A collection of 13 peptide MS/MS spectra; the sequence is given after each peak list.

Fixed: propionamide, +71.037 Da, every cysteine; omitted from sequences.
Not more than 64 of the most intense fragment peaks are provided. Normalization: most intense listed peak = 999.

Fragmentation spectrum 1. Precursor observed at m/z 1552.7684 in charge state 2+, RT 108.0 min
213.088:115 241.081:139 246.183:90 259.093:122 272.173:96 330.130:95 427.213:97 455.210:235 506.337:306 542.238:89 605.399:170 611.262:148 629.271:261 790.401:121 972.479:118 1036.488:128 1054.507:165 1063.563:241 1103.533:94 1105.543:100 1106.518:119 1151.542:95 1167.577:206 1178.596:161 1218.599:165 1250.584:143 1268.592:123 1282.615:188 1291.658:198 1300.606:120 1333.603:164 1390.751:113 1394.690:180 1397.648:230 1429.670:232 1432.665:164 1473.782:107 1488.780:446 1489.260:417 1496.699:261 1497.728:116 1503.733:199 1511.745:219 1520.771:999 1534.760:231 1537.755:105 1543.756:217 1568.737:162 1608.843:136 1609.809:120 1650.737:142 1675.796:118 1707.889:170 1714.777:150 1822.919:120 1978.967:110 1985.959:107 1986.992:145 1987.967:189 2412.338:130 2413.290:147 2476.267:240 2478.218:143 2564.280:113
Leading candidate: VM[Oxidation]AHSSPQSILDDVAM[Oxidation]VLDEEAEVFIVK (almost certain)
Peak labels:
| m/z | ion |
|---|---|
| 1520.771 | y13-NH3 |
| 506.337 | y4 |
| 629.271 | b6 |
| 1496.699 | b14 |
| 1063.563 | y9 |
| 2476.267 | y22 |
| 455.210 | b4 |
| 1397.648 | b13 |
| 1543.756 | prec-H2O^2 |
| 1167.577 | b11 |
| 1291.658 | y11 |
| 1282.615 | b12 |
| 1707.889 | y15 |
| 605.399 | y5 |
| 1054.507 | b10 |
| 1178.596 | y10 |
| 1714.777 | b16 |
| 611.262 | b6-H2O |
| 1250.584 | b23^2 |
| 241.081 | internal EE-H2O |
| 1608.843 | y14 |
| 1036.488 | b10-H2O |
| 259.093 | internal EE |
| 1822.919 | y16 |
| 1390.751 | y12 |
| 1473.782 | y13-CH4SO |
| 1537.755 | y13 |
| 427.213 | a4 |
| 330.130 | internal DDV |
| 246.183 | y2 |
| 542.238 | b5 |

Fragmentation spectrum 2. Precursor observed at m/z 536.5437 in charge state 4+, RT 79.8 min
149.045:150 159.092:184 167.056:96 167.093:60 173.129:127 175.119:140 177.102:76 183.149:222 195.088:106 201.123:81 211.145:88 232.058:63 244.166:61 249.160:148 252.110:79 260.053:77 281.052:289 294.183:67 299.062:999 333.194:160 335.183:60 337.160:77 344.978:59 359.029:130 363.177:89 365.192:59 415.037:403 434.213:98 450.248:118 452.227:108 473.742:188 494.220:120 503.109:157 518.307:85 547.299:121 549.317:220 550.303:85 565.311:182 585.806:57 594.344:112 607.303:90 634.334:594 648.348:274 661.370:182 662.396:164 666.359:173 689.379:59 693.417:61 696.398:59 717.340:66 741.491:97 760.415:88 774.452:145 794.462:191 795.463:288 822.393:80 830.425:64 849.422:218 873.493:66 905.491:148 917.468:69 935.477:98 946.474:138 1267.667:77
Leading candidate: GHGLSITPLPAGHMIGGTIWK (almost certain)
Peak labels:
| m/z | ion |
|---|---|
| 634.334 | y12^2 |
| 648.348 | b7-H2O |
| 159.092 | W immonium |
| 565.311 | b6 |
| 661.370 | y6 |
| 666.359 | b7 |
| 333.194 | y2 |
| 905.491 | y8 |
| 774.452 | y7 |
| 547.299 | b6-H2O |
| 494.220 | internal PAGHM |
| 452.227 | b5 |
| 195.088 | b2 |
| 434.213 | b5-H2O |
| 607.303 | internal PAGHMI |
| 363.177 | internal PAGH |
| 252.110 | b3 |
| 1267.667 | y12 |
| 167.093 | a2 |
| 365.192 | b4 |
| 585.806 | y11^2 |

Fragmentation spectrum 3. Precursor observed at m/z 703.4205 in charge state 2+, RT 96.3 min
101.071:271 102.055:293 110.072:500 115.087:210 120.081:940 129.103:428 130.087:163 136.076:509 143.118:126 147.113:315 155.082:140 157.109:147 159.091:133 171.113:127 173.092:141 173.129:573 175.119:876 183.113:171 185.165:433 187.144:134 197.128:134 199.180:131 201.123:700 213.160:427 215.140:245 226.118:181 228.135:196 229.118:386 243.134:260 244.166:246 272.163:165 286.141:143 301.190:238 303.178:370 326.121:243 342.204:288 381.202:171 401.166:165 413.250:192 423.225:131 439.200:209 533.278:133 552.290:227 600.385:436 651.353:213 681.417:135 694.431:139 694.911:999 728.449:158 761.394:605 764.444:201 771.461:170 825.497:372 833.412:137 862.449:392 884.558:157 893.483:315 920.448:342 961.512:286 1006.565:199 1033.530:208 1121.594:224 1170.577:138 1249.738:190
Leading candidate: RMTIIGVILSFR (highly likely)
Peak labels:
| m/z | ion |
|---|---|
| 694.911 | prec-NH3^2 |
| 120.081 | F immonium |
| 175.119 | y1 |
| 1249.738 | y11 |
| 771.461 | b7 |
| 157.109 | y1-H2O |

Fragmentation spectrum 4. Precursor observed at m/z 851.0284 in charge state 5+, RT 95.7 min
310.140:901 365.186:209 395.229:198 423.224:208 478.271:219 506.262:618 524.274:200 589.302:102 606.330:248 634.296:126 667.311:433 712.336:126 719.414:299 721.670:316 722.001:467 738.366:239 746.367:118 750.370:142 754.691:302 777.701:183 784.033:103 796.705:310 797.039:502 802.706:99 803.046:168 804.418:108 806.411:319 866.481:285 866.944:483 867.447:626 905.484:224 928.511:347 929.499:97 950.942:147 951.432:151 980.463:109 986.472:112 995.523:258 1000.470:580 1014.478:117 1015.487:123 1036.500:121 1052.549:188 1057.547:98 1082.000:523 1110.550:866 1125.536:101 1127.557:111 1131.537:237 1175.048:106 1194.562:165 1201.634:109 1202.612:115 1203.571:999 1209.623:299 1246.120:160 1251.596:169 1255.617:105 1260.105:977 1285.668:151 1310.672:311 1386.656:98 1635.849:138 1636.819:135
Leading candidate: KAESGWFHVEEDRNTNVYVSGLPPDITVDEFIQLMSK (highly likely)
Peak labels:
| m/z | ion |
|---|---|
| 1203.571 | b21^2 |
| 1260.105 | b22^2 |
| 310.140 | internal PPD |
| 1110.550 | y9 |
| 867.447 | y15^2 isotope |
| 1000.470 | b17^2 |
| 1082.000 | b18^2 |
| 866.944 | y15^2 |
| 722.001 | b18^3 isotope |
| 667.311 | b17^3 |
| 721.670 | b18^3 |
| 1310.672 | y11 |
| 754.691 | b19^3 |
| 1209.623 | y10 |
| 719.414 | y6 |
| 866.481 | y7 |
| 995.523 | y8 |
| 606.330 | y5 |
| 1131.537 | b19^2 |
| 478.271 | y4 |
| 365.186 | y3 |
| 423.224 | internal LPPD |
| 524.274 | internal PPDIT |
| 1251.596 | b22-NH3^2 |
| 803.046 | b21^3 isotope |
| 1194.562 | b21-H2O^2 |
| 950.942 | b16^2 |
| 1635.849 | y14 |
| 634.296 | b16^3 |
| 1175.048 | b20^2 |
| 589.302 | y5-NH3 |
| 802.706 | b21^3 |

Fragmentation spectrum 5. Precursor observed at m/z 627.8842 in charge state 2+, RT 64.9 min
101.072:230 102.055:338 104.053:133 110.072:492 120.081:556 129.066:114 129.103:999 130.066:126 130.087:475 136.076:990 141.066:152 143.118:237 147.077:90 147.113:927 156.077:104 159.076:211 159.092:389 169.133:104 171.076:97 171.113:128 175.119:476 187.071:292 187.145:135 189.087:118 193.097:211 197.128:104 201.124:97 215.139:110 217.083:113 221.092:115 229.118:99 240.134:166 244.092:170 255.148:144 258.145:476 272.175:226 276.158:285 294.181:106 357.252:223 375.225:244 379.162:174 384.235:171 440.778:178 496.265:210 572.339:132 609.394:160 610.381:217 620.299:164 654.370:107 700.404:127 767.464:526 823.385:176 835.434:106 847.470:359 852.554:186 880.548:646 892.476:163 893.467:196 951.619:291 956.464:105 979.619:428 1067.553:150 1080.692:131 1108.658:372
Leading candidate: ICRPLLIVEK (almost certain)
Peak labels:
| m/z | ion |
|---|---|
| 129.103 | y1-H2O |
| 147.113 | y1 |
| 880.548 | b7 |
| 767.464 | b6 |
| 258.145 | y2-H2O |
| 130.087 | y1-NH3 |
| 979.619 | b8 |
| 1108.658 | b9 |
| 102.055 | E immonium |
| 951.619 | a8 |
| 276.158 | y2 |
| 375.225 | y3 |
| 852.554 | a7 |
| 440.778 | b7^2 |
| 384.235 | b6^2 |

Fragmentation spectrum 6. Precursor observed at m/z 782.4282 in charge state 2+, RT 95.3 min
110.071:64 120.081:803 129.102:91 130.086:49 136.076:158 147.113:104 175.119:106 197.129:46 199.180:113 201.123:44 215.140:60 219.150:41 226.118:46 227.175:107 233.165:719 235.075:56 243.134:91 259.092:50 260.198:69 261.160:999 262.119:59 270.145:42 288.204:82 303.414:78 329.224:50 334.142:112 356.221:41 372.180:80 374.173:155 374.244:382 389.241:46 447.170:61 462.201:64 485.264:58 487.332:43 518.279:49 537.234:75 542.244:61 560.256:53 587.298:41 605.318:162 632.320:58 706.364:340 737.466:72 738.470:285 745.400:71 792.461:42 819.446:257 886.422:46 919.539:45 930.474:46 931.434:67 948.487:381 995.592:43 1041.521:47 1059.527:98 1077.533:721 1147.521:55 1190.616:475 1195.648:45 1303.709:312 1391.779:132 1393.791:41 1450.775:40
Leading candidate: LFLLEEITSEELK (almost certain)
Peak labels:
| m/z | ion |
|---|---|
| 261.160 | b2 |
| 120.081 | F immonium |
| 1077.533 | y9 |
| 233.165 | a2 |
| 1190.616 | y10 |
| 374.244 | b3 |
| 948.487 | y8 |
| 706.364 | y6 |
| 1303.709 | y11 |
| 819.446 | y7 |
| 605.318 | y5 |
| 199.180 | internal LL-CO |
| 227.175 | internal LL |
| 147.113 | y1 |
| 1059.527 | y9-H2O |
| 129.102 | y1-H2O |
| 243.134 | internal LE |
| 372.180 | internal LEE |
| 260.198 | y2 |
| 447.170 | internal TSEE |
| 215.140 | internal IT |
| 485.264 | internal LLEE |
| 259.092 | internal EE |
| 130.086 | y1-NH3 |
| 518.279 | y4 |
| 930.474 | y8-H2O |
| 389.241 | y3 |
| 197.129 | internal IT-H2O |
| 487.332 | b4 |
| 356.221 | internal LLE |
| 587.298 | y5-H2O |
| 1450.775 | y12 |

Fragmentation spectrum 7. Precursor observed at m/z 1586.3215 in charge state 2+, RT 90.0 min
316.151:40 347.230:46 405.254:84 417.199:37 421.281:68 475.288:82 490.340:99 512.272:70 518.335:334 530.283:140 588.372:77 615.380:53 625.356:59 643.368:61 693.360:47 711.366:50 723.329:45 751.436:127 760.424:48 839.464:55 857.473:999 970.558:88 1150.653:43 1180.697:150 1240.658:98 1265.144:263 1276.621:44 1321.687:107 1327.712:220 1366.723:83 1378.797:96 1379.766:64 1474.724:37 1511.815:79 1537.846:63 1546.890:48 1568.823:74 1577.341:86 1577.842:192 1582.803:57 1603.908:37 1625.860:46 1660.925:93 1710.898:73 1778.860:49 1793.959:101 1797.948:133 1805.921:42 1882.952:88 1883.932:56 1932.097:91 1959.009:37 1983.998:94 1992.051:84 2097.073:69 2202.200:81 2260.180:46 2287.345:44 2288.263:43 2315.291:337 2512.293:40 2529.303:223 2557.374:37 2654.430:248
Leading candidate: LTSLDIPATYLTGDKTDSEATNIYLQLSK (highly likely)
Peak labels:
| m/z | ion |
|---|---|
| 1265.144 | y23^2 |
| 530.283 | b5 |
| 751.436 | y6 |
| 1321.687 | y24^2 |
| 1983.998 | y18 |
| 1882.952 | y17 |
| 1366.723 | y12 |
| 475.288 | y4 |
| 588.372 | y5 |
| 1710.898 | y15 |
| 512.272 | b5-H2O |
| 2097.073 | y19 |
| 643.368 | b6 |
| 625.356 | b6-H2O |
| 1582.803 | y14 |
| 347.230 | y3 |
| 1150.653 | y10 |
| 1805.921 | b17 |
| 316.151 | internal SLD |
| 417.199 | internal TSLD |

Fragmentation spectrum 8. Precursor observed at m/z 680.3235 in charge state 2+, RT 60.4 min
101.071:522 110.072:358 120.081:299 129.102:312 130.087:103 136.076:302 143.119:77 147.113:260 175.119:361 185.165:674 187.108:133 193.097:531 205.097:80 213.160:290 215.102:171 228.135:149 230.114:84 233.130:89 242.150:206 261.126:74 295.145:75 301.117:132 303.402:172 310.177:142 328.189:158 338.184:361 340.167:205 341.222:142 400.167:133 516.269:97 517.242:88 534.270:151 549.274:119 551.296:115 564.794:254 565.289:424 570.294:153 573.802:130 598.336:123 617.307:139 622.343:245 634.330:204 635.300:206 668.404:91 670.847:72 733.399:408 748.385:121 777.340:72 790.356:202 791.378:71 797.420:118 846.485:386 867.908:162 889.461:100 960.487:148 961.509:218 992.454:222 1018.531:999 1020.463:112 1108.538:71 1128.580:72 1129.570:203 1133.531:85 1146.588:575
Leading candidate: FDHYLNPYYK (almost certain)
Peak labels:
| m/z | ion |
|---|---|
| 110.072 | H immonium |
| 129.102 | y1-H2O |
| 136.076 | Y immonium |
| 120.081 | F immonium |
| 147.113 | y1 |
| 790.356 | b6 |
| 570.294 | y4 |
| 960.487 | y7 |
| 310.177 | y2 |
| 400.167 | b3 |
| 549.274 | y8^2 |
| 797.420 | y6 |
| 130.087 | y1-NH3 |

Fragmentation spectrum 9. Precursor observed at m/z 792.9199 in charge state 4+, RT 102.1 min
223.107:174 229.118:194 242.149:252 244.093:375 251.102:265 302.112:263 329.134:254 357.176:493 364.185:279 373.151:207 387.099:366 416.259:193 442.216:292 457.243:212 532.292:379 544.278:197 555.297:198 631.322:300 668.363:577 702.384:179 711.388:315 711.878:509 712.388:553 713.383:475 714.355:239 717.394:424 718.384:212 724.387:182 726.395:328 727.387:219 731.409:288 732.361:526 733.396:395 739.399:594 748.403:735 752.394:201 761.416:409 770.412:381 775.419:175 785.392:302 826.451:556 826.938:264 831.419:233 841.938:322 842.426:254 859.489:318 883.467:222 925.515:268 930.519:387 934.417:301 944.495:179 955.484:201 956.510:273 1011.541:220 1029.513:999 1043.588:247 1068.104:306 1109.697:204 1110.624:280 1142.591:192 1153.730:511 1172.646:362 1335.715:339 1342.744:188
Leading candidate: NELFLDVLESVNLLM[Oxidation]SPQGQVLSAHVSGR (almost certain)
Peak labels:
| m/z | ion |
|---|---|
| 668.363 | y13^2 |
| 826.451 | y8 |
| 732.361 | b6 |
| 711.878 | y14^2 |
| 357.176 | b3 |
| 713.383 | y7 |
| 244.093 | b2 |
| 1335.715 | y13 |
| 841.938 | y16^2 |
| 785.392 | y15^2 |
| 925.515 | y9 |
| 714.355 | b6-H2O |
| 831.419 | b7 |
| 955.484 | y18^2 |
| 555.297 | y5 |
| 1142.591 | b10-H2O |
| 944.495 | b8 |

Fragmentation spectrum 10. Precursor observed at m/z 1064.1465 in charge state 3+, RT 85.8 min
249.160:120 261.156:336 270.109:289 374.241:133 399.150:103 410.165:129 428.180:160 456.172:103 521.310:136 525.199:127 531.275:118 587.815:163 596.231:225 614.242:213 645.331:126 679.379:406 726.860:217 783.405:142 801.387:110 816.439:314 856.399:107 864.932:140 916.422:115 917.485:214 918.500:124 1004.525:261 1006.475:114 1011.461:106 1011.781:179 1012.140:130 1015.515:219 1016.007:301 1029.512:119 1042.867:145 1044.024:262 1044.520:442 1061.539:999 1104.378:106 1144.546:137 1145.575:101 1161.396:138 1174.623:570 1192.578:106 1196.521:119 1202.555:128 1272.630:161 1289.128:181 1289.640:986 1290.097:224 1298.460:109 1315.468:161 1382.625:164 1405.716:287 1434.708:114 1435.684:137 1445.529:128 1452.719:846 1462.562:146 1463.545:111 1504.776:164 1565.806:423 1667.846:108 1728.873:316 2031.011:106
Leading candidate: ASGPDGECDSNGPGFYLYDLGSTHGTFLNK (almost certain)
Peak labels:
| m/z | ion |
|---|---|
| 1061.539 | y10 |
| 1289.640 | y12 |
| 1452.719 | y13 |
| 1174.623 | y11 |
| 1044.520 | y10-NH3 |
| 1565.806 | y14 |
| 679.379 | y6 |
| 261.156 | y2 |
| 1728.873 | y15 |
| 816.439 | y7 |
| 1016.007 | y18^2 isotope |
| 270.109 | internal GPD |
| 1044.024 | y19^2 |
| 1004.525 | y9 |
| 596.231 | b7-H2O |
| 1015.515 | y18^2 |
| 726.860 | y13^2 |
| 917.485 | y8 |
| 614.242 | b7 |
| 587.815 | y11^2 |
| 1272.630 | y12-NH3 |
| 428.180 | b5 |
| 1462.562 | b15 |
| 783.405 | y14^2 |
| 864.932 | y15^2 |
| 1144.546 | y21^2 |
| 1435.684 | y13-NH3 |
| 521.310 | y4 |
| 374.241 | y3 |
| 410.165 | b5-H2O |
| 1445.529 | b15-NH3 |
| 645.331 | y12^2 |
| 531.275 | y10^2 |
| 1434.708 | y13-H2O |
| 1298.460 | b14-NH3 |
| 1104.378 | b11 |
| 399.150 | internal PDGE |

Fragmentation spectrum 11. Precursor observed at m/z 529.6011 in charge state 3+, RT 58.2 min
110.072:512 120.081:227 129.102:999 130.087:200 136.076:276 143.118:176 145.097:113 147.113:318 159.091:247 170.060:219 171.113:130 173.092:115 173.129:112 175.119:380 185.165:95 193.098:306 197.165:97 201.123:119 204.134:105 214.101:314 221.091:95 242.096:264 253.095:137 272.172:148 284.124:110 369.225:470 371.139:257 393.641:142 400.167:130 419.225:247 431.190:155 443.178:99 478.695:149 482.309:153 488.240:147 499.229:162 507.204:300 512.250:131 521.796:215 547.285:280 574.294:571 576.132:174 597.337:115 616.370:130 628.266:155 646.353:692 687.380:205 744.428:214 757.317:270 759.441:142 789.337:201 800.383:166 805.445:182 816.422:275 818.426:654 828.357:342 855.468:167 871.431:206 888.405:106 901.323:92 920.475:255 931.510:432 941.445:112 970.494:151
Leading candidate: CPQVEEAIVQSGQK (almost certain)
Peak labels:
| m/z | ion |
|---|---|
| 129.102 | y1-H2O |
| 646.353 | y6 |
| 828.357 | b7 |
| 147.113 | y1 |
| 547.285 | y5 |
| 757.317 | b6 |
| 419.225 | y4 |
| 130.087 | y1-NH3 |
| 499.229 | b4 |
| 628.266 | b5 |
| 759.441 | y7 |
| 400.167 | b3 |
| 941.445 | b8 |

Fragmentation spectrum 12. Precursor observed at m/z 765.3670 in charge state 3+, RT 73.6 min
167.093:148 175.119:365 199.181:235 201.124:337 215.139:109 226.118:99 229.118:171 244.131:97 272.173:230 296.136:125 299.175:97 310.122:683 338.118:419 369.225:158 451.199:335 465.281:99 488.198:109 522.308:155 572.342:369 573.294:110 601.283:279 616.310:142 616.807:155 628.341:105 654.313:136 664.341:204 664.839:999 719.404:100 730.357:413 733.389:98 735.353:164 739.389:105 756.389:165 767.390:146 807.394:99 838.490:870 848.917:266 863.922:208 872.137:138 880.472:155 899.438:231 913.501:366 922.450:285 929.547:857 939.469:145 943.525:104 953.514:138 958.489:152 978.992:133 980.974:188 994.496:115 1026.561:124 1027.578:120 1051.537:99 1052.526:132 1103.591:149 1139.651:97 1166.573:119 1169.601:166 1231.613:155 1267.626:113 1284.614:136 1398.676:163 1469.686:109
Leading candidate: CYLFGGLANDSEDPKNNIPR (almost certain)
Peak labels:
| m/z | ion |
|---|---|
| 838.490 | y7 |
| 310.122 | a2 |
| 338.118 | b2 |
| 175.119 | y1 |
| 451.199 | b3 |
| 922.450 | y17^2 |
| 848.917 | y16^2 |
| 272.173 | y2 |
| 1169.601 | y10 |
| 735.353 | y13^2 |
| 1398.676 | y12 |
| 953.514 | y8 |
| 1284.614 | y11 |
| 978.992 | y18^2 |
| 1469.686 | y13 |
| 807.394 | b7-H2O |

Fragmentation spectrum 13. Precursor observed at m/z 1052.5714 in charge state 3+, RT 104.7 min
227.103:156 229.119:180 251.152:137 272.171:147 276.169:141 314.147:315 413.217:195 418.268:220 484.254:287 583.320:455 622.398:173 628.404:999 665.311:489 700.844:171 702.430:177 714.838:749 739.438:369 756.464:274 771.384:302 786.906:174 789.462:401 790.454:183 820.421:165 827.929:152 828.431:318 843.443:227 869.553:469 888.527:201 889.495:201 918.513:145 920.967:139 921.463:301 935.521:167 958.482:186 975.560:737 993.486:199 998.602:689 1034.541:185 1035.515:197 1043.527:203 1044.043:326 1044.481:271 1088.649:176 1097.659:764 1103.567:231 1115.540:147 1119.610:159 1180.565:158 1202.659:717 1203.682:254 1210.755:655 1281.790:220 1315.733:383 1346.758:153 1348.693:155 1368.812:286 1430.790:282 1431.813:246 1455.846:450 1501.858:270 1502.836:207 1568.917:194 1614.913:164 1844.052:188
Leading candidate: IHFDM[Oxidation]HGFLTNVILADLNLSVSPFLLGR (highly likely)
Peak labels:
| m/z | ion |
|---|---|
| 714.838 | b12^2 |
| 975.560 | y9 |
| 665.311 | b11^2 |
| 789.462 | y7 |
| 771.384 | b13^2 |
| 921.463 | b16^2 isotope |
| 1430.790 | y13 |
| 1501.858 | y14 |
| 888.527 | y8 |
| 702.430 | y6 |
| 1088.649 | y10 |
| 1614.913 | y15 |
| 827.929 | b14^2 |
| 920.967 | b16^2 |
| 251.152 | b2 |

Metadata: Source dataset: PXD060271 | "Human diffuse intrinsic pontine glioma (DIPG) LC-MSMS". organism=Homo sapiens. The proteins underwent trypsin digestion. Spectra were acquired by HCD fragmentation; the instrument was Q Exactive HF.